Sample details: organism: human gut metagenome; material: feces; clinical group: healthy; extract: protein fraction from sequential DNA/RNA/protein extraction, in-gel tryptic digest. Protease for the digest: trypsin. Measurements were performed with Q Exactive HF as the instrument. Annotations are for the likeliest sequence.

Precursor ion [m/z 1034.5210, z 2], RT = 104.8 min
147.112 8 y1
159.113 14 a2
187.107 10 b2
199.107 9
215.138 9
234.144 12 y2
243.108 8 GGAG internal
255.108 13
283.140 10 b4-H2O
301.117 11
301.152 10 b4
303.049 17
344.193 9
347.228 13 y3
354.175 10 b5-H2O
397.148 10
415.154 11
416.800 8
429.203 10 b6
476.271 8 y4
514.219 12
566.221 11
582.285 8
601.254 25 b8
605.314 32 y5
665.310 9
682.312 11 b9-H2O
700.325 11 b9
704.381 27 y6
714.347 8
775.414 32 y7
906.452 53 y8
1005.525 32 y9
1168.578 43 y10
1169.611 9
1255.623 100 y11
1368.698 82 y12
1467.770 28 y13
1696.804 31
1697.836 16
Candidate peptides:
- SVGGAGGDVLSYVMAVEELSK, probability 99%
Mass error: +3.9 ppm
Cleavages seen: 16 of 20
Precursor neutral mass: 2067.027 Da
Termini: one end was not made by the enzyme